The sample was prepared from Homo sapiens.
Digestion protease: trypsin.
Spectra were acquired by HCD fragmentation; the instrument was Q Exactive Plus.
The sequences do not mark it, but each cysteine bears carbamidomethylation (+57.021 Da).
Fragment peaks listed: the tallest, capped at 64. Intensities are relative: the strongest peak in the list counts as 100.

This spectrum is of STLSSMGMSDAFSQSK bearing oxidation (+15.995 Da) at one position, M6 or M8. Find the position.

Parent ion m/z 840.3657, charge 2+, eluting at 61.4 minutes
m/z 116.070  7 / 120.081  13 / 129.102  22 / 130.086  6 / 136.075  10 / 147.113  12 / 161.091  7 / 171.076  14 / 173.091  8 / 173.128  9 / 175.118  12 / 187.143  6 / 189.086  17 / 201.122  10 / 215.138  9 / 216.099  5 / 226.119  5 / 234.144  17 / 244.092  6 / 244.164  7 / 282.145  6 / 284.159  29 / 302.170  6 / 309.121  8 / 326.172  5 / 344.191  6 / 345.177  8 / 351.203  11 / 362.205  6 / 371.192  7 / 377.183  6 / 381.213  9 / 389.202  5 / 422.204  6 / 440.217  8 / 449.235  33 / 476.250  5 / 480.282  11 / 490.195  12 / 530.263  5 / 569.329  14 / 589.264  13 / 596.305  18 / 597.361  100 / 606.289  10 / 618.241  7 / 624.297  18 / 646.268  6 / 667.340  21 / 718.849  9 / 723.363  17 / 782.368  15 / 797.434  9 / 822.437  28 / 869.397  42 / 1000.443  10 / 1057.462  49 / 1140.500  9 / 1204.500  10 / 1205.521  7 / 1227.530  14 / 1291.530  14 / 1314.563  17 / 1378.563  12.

Site = M6; peptide = STLSSM(+15.99)GMSDAFSQSK. Compatible with y9 at 1000.443 and y10 at 1057.462: M6. Not compatible: M8.

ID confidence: 99%
Peak assignments: {"immonium F": 120.08, "y1-H2O": 129.10, "y1-NH3": 130.09, "y1": 147.11, "a2": 161.09, "b2-H2O": 171.08, "internal LS-CO": 173.13, "internal TL-CO": 187.14, "b2": 189.09, "internal LS": 201.12, "internal TL": 215.14, "internal SQ": 216.10, "y2": 234.14, "b3-H2O": 284.16, "b3": 302.17, "y3-H2O": 344.19, "y3-NH3": 345.18, "y3": 362.21, "b4-H2O": 371.19, "b4": 389.20, "y4": 449.24, "y5": 596.31, "y12++": 646.27, "y6": 667.34, "y7": 782.37, "y8": 869.40, "y9": 1000.44, "y10": 1057.46, "y11-CH4SO": 1140.50, "y11": 1204.50, "y12-CH4SO": 1227.53, "y12": 1291.53, "y13-CH4SO": 1314.56, "y13": 1378.56}